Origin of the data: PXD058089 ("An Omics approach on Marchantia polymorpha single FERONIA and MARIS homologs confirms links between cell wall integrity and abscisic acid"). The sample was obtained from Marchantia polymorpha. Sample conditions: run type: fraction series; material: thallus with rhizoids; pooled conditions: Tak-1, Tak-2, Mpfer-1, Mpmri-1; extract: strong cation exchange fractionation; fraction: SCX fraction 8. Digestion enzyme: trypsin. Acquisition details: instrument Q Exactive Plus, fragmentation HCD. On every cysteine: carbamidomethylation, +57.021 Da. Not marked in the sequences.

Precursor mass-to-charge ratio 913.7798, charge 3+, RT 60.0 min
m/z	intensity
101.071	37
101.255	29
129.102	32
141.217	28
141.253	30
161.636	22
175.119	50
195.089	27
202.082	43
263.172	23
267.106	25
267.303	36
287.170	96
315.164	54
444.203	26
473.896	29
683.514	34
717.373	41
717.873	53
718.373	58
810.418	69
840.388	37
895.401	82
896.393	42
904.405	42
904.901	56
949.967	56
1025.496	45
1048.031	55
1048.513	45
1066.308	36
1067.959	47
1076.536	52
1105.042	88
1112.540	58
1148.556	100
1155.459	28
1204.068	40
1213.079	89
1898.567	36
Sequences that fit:
1) SGGIESGGPVGTTGAAAGSLSGGTPSQVSHR [0.90]
Modified residues: none
Chemical formula: C111H183N37O44
Theoretical neutral mass: 2738.3220 Da
Mass error: -1.6 ppm
Intensity explained: 51%
Bond coverage: 11 of 30
Residues the ladder does not order: S1-G3, P9-V10, G11-L20, G22-T24, P25-H30
Peak assignments: y1 +R 175.119, y7 810.418, y10 +GGT 1025.496, y11 +S 1112.540, y21^2 949.967, y23^2 +PV 1048.031, y24^2 +G 1076.536, y25^2 +G 1105.042, y26^2 +S 1148.556, y27^2 +E 1213.079, b3 +SGG 202.082, b4 +I 315.164, b5 +E 444.203, y27-H2O^2 1204.068, a4 287.170, imm(Q) 101.071